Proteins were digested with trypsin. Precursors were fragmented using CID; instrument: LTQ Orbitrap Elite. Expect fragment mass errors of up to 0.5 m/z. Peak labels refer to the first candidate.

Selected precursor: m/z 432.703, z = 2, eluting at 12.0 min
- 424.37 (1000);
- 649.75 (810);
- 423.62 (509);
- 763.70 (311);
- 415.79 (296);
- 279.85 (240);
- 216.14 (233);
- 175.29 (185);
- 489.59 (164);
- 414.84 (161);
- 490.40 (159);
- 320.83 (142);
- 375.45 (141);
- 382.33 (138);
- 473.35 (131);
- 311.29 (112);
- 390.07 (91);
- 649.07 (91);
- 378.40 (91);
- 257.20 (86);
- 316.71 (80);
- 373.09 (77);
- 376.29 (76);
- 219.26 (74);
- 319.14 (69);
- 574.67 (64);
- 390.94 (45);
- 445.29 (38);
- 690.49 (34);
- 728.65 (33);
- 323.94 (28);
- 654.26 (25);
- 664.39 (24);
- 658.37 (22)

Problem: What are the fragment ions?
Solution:
* 175.29 = y1
* 375.45 = y3
* 489.59 = y4
* 649.75 = y5
* 763.70 = y6
* 382.33 = y6^2
* 216.14 = b2
* 690.49 = b6
* 473.35 = b4-17
* 423.62 = precursor-18^2

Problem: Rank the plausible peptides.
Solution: TNC[Carbamidomethyl]NTVR
Confidence in the match: 0.95

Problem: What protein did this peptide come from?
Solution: Non-specific lipid-transfer protein 2 (LTP2, Q9S7I3), residues 112 to 118; it is shared, with other genes numbering 1.

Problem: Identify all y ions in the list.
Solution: y1, y3, y4, y5 and y6.

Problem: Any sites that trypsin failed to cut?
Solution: No site was missed.